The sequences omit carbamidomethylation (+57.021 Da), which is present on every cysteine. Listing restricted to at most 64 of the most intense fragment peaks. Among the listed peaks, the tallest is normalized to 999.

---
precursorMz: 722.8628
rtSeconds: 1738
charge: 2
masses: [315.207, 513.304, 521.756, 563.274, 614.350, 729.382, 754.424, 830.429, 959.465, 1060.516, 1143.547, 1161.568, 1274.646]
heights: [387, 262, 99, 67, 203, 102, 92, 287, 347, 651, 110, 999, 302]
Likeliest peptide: ITTEASAGVETTPAP
Chance of being right: 0.80
Precursor neutral mass: 1443.711 Da
Peak annotations: 830.43 is b9, 959.47 is b10, 1060.52 is b11, 1143.55 is b12-H2O, 1161.57 is b12

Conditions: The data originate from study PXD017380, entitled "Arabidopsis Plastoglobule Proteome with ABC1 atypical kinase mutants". The sample originates from Arabidopsis thaliana. The sample: strain: Col-0; time: 2.5 weeks growth; medium: soil, 16 hour photoperiod. The digest was prepared with trypsin. Which instrument? Q Exactive.